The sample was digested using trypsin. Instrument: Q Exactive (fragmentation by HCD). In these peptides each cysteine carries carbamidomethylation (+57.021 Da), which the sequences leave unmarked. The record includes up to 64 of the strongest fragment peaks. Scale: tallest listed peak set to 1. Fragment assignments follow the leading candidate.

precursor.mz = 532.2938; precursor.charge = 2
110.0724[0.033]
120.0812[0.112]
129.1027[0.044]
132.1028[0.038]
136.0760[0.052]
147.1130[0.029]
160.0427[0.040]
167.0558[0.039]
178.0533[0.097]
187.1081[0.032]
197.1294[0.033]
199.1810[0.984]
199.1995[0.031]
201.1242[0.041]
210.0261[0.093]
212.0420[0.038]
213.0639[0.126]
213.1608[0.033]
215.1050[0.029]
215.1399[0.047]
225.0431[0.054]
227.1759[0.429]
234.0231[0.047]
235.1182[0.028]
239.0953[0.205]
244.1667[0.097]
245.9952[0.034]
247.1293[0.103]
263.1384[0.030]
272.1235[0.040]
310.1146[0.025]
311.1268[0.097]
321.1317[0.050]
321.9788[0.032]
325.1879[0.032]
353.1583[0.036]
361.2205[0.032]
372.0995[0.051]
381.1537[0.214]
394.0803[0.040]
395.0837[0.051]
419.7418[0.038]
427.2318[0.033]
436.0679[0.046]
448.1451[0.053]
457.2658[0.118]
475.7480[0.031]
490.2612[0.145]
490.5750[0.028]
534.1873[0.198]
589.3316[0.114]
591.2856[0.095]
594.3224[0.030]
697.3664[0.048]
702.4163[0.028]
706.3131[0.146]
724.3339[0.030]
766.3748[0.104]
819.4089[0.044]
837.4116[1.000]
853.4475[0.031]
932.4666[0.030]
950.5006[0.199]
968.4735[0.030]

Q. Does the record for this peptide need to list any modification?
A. Negative.

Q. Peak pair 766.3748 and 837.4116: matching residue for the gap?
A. Subtraction gives 71.0368, which matches the residue mass of alanine (A) (71.0371).

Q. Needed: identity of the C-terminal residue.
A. L/I = leucine or isoleucine.

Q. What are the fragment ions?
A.
132.1028,y1
247.1293,y2
457.2658,y4
594.3224,y5
766.3748,y7
837.4116,y8
950.5006,y9
475.7480,y9++
227.1759,b2
819.4089,y8-H2O
199.1810,a2
235.1182,internal HP
310.1146,internal GDH
381.1537,internal AGDH
110.0724,immonium H

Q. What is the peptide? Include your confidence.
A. LLAGDHPIDL
Confidence: 99%

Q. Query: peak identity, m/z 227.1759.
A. Ion: b2. m/z: 227.1759. Corresponds to the first 2 residues (LL), charge 1+.

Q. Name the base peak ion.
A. That's y8 at m/z 837.4116, in other words the last 8 residues (AGDHPIDL), charge 1+.